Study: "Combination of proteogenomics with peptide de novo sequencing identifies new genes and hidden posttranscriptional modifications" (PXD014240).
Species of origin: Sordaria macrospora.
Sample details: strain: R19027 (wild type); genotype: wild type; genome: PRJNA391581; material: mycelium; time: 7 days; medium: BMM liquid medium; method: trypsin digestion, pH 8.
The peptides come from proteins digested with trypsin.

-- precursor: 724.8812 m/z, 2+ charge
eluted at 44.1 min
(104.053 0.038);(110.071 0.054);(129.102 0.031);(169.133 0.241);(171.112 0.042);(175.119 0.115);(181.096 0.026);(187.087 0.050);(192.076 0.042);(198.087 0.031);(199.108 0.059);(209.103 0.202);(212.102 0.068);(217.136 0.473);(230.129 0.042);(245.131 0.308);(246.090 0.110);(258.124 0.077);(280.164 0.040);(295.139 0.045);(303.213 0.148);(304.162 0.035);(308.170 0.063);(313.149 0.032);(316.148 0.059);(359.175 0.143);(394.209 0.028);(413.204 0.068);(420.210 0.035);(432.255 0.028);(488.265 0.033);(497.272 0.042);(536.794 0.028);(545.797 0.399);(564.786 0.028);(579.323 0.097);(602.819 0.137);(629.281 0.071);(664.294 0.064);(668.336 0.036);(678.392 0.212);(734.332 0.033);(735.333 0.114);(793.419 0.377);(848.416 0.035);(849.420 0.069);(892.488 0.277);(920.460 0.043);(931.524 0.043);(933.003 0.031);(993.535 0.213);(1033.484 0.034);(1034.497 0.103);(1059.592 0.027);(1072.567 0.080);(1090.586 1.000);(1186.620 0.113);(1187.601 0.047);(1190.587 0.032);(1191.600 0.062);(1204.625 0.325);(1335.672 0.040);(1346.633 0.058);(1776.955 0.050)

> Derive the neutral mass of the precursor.
Multiplying (m/z − 1.00728) by 2 gives a neutral mass of 1447.748 Da.

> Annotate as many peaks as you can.
175.119 [y1 +R], 303.213 [y2 +K], 432.255 [y3 +E], 579.323 [y4 +F], 678.392 [y5 +V], 793.419 [y6 +D], 892.488 [y7 +V], 993.535 [y8 +T], 497.272 [y8++], 1090.586 [y9 +P], 545.797 [y9++], 1204.625 [y10 +N], 602.819 [y10++], 1335.672 [y11 +M], 668.336 [y11++], 245.131 [b2 +IM], 359.175 [b3 +N], 488.265 [y8-H2O++], 1072.567 [y9-H2O], 536.794 [y9-H2O++], 1186.620 [y10-H2O], 1187.601 [y10-NH3], 217.136 [a2], 171.112 [internal PT-CO], 181.096 [internal PT-H2O], 199.108 [internal PT], 212.102 [internal NP], 246.090 [internal MN], 295.139 [internal NPT-H2O], 313.149 [internal NPT], 316.148 [internal TVD], 413.204 [internal PTVD], 104.053 [immonium M]

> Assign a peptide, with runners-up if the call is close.
IMNPTVDVFEKR
Probability: 99%

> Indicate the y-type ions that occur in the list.
y1, y2, y3, y4, y5, y6, y7, y8, y9, y10 and y11.